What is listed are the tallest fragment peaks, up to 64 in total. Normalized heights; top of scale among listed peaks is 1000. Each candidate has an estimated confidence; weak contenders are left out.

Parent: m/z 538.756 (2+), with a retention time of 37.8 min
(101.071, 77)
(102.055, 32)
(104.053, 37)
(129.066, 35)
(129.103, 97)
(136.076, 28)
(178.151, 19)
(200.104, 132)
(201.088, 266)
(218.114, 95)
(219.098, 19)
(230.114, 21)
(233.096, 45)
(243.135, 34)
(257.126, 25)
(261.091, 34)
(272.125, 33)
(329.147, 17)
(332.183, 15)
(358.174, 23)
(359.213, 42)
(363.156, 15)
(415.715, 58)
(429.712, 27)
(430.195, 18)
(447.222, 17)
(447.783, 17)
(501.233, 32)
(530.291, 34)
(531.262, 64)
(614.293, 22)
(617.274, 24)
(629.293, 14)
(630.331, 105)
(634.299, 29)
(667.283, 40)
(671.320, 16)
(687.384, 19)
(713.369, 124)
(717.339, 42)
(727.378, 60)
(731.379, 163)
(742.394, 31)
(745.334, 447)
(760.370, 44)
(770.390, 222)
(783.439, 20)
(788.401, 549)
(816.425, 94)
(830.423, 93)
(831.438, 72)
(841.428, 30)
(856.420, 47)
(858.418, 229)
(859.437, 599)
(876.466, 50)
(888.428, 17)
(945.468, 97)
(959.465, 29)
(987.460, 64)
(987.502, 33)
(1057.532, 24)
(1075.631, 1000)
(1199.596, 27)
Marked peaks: 745.334: b6; 201.088: y2-18; 858.418: b7; 945.468: y8; 816.425: y7; 830.423: a7; 101.071: immonium Q; 987.460: b8; 233.096: a2; 717.339: a6; 104.053: immonium M; 261.091: b2; 102.055: immonium E; 959.465: a8; 429.712: b7^2; 617.274: b5; 219.098: y2; 687.384: y6; 332.183: y3
Plausible peptides: {"MEERAQLEA": "very strong, 99%"}
Formula: C43H73N13O17S | Calculated mass: 1075.4968 Da | Explained intensity: 29% | From protein: Golgin subfamily A member 2 (GOLGA2, Q08379) | Protein's organism: Homo sapiens | Residues whose order the peaks leave open: R4-A5

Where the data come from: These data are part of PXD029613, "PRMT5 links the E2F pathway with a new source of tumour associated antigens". Derived from Homo sapiens. Sample details: strain: HCT116; material: colon cancer cells. Digestion protocol: none (no protease). Acquisition was done on Orbitrap Fusion Lumos.